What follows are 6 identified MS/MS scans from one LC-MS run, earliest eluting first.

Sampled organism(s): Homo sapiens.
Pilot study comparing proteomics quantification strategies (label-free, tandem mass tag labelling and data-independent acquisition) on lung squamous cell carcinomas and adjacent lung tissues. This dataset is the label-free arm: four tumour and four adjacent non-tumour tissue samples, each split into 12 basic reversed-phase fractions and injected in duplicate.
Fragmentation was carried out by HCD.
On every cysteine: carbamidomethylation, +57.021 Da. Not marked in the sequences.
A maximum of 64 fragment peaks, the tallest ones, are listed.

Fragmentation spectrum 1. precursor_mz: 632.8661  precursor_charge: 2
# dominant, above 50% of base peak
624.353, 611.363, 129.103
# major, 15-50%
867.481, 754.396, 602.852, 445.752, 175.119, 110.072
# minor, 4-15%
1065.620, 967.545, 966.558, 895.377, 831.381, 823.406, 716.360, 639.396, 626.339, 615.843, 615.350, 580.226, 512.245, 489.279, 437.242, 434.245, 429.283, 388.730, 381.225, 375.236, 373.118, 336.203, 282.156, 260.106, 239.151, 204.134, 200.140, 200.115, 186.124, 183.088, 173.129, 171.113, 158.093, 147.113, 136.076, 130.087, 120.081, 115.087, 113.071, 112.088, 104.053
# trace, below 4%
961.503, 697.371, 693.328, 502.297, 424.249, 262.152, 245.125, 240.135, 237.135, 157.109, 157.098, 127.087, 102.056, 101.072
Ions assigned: Imm-H at 110.072 | Imm-R-NH3 at 112.088 | y1-H2O+ at 157.109 | y1-NH3+ at 158.093 | internal LG at 171.113 | y1+ at 175.119 | b1+ at 200.115 | y2-NH3+ at 245.125 | y2+ at 262.152 | b2-NH3+ at 282.156 | y3+ at 375.236 | b3-NH3+ at 381.225 | b7++ at 388.730 | y8++ at 434.245 | b8-NH3++ at 437.242 | b8++ at 445.752 | y4+ at 489.279 | b9++ at 502.297 | precursor-NH3++ at 624.353 | y5+ at 626.339 | b6+ at 639.396 | y6+ at 697.371 | y7+ at 754.396 | y8+ at 867.481 | y9+ at 966.558 | y10+ at 1065.620
Proposed sequence: [Carbamyl]-RVVLGAHNLSR (very strong)
Mass error: +1.3 ppm
Explained intensity: 47%

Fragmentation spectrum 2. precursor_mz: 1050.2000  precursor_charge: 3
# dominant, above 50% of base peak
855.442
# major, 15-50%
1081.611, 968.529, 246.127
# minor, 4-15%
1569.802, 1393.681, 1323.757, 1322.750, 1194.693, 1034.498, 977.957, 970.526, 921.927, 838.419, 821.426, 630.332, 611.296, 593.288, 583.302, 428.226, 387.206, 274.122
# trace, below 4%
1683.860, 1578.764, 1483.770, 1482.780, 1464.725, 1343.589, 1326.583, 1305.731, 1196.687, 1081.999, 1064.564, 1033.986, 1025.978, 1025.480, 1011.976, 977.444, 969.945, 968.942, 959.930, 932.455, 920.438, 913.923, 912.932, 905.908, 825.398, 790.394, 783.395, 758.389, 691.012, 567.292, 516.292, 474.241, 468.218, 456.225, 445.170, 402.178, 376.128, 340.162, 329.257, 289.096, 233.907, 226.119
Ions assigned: internal PQ at 226.119 | a2+ at 246.127 | b2+ at 274.122 | internal CQ at 289.096 | internal PQN at 340.162 | internal SCQ at 376.128 | b3+ at 387.206 | internal CQI at 402.178 | y7++ at 428.226 | internal NTND at 445.170 | b4-H2O+ at 456.225 | internal PQNQ at 468.218 | b4+ at 474.241 | y4+ at 516.292 | internal PQNQV at 567.292 | a5+ at 583.302 | b5-H2O+ at 593.288 | b5+ at 611.296 | y5+ at 630.332 | y6+ at 758.389 | b7+ at 821.426 | y7-NH3+ at 838.419 | y7+ at 855.442 | y8+ at 968.529 | b17-NH3++ at 968.942 | b17++ at 977.444 | b18-NH3++ at 1025.480 | b18-NH3++ isotope at 1025.978 | b18++ at 1033.986 | y18-NH3++ at 1034.498 | y9+ at 1081.611 | y10+ at 1194.693 | y11-NH3+ at 1305.731 | y11+ at 1322.750 | y11+ isotope at 1323.757 | b12+ at 1393.681 | b13+ at 1464.725 | y12+ at 1482.780 | y13+ at 1569.802 | b14+ at 1578.764 | y14+ at 1683.860
Proposed sequence: CILSHPIKNTNDANSCQIIIPQNQVNR at M+1 (strong)
Explained intensity: 86%

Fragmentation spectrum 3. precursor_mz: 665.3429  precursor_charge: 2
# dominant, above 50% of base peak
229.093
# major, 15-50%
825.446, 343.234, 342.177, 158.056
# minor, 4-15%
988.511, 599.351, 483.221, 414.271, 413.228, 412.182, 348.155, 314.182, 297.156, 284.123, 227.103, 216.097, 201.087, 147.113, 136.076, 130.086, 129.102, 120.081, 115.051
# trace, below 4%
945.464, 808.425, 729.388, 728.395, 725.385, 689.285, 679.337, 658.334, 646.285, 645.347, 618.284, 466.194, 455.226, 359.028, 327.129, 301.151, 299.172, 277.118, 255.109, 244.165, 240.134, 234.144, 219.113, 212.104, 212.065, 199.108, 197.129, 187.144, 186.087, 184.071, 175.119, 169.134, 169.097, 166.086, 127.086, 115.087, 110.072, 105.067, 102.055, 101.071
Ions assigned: Imm-Q at 101.071 | Imm-E at 102.055 | y1-H2O+ at 129.102 | y1-NH3+ at 130.086 | Imm-Y at 136.076 | y1+ at 147.113 | b1+ at 158.056 | internal AP at 169.097 | internal PV-CO at 169.134 | internal GQ at 186.087 | internal PV at 197.129 | internal PE-CO at 199.108 | b2-NH3+ at 212.065 | internal PE at 227.103 | b2+ at 229.093 | internal PEG at 284.123 | internal QAP at 297.156 | a3+ at 314.182 | b3+ at 342.177 | y3+ at 343.234 | internal PEGQ at 412.182 | y8++ at 413.228 | y4+ at 414.271 | internal PEGQA at 483.221 | y6+ at 599.351 | y7+ at 728.395 | y8-NH3+ at 808.425 | y8+ at 825.446 | y9+ at 988.511
Proposed sequence: [Carbamyl]-NALYPEGQAPVK (very strong)
Mass error: -0.9 ppm
Explained intensity: 78%

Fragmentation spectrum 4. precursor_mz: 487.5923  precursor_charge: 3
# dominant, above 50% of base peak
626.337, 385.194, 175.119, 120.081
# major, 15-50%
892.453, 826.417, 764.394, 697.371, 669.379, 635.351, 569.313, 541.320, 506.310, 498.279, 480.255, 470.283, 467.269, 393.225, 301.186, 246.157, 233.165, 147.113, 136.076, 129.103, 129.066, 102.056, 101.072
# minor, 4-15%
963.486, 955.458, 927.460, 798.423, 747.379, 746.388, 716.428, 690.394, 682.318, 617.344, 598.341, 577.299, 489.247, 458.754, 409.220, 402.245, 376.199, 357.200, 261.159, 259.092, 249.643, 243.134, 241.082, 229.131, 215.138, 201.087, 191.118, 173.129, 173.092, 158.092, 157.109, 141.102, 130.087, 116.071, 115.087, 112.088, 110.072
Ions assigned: internal AG-CO at 101.072 | Imm-E at 102.056 | Imm-R-NH3 at 112.088 | Imm-F at 120.081 | internal AG at 129.066 | y1-H2O+ at 157.109 | y1-NH3+ at 158.092 | internal AE-CO at 173.092 | y1+ at 175.119 | internal AE at 201.087 | internal EL-CO at 215.138 | y2-NH3+ at 229.131 | internal LF-CO at 233.165 | internal EE-H2O at 241.082 | internal EL at 243.134 | y2+ at 246.157 | b4++ at 249.643 | internal EE at 259.092 | internal LF at 261.159 | a3+ at 357.200 | y3-NH3+ at 376.199 | b3+ at 385.194 | y3+ at 393.225 | a4+ at 470.283 | b4+ at 498.279 | y4+ at 506.310 | a5+ at 541.320 | b5+ at 569.313 | a6+ at 598.341 | y5-H2O+ at 617.344 | b6+ at 626.337 | y5+ at 635.351 | a7+ at 669.379 | b7+ at 697.371 | y6-H2O+ at 746.388 | y6+ at 764.394 | a8+ at 798.423 | b8+ at 826.417 | y8+ at 892.453 | a9+ at 927.460 | b9+ at 955.458 | y9+ at 963.486
Proposed sequence: RNNLAGAEELFAR (very strong)
Mass error: +1.3 ppm
Explained intensity: 79%

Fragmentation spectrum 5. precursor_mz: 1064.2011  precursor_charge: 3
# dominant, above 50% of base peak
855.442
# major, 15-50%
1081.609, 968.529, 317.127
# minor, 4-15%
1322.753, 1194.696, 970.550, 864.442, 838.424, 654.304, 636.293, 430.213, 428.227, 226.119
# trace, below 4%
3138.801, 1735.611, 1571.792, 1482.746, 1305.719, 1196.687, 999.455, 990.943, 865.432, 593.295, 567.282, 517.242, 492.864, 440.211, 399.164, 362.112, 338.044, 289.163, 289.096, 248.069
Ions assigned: internal PQ at 226.119 | internal SC at 248.069 | internal CQ at 289.096 | y2+ at 289.163 | b2+ at 317.127 | internal NSC at 362.112 | y7++ at 428.227 | b3+ at 430.213 | b4+ at 517.242 | b5-H2O+ at 636.293 | b5+ at 654.304 | y7-NH3+ at 838.424 | y7+ at 855.442 | b7+ at 864.442 | y8+ at 968.529 | y9+ at 1081.609 | y10+ at 1194.696 | y11-NH3+ at 1305.719 | y11+ at 1322.753
Proposed sequence: [Carbamyl]-CILSHPIKNTNDANSCQIIIPQNQVNR (strong)
Mass error: +1.4 ppm
Explained intensity: 87%

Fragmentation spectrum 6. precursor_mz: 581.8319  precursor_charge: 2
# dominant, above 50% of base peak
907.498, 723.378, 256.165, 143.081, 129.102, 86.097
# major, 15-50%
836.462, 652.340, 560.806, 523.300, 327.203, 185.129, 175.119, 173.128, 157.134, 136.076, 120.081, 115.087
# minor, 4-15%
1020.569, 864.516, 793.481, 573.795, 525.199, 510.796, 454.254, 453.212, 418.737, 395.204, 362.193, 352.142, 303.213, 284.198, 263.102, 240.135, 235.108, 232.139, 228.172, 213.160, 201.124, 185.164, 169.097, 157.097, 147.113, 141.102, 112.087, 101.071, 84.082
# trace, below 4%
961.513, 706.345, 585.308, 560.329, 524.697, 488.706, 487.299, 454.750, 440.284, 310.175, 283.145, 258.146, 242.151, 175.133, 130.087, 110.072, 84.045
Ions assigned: Imm-E-H2O at 84.045 | Imm-K-NH3 at 84.082 | Imm-L/I at 86.097 | Imm-R-NH3 at 112.087 | a1+ at 115.087 | Imm-Y at 136.076 | b1+ at 143.081 | internal LA-CO at 157.134 | y1+ at 175.119 | internal LA at 185.129 | a2+ at 228.172 | y2+ at 232.139 | internal EK-H2O at 240.135 | b2+ at 256.165 | internal EK at 258.146 | b3+ at 327.203 | y6++ at 362.193 | y3+ at 395.204 | y7++ at 418.737 | b4+ at 440.284 | y8++ at 454.254 | y9++ at 510.796 | y4+ at 523.300 | y5+ at 652.340 | y6-NH3+ at 706.345 | y6+ at 723.378 | y7+ at 836.462 | y8+ at 907.498 | y9+ at 1020.569
Proposed sequence: [Carbamyl]-VLALAEKYGR (very strong)
Mass error: -1.2 ppm
Explained intensity: 72%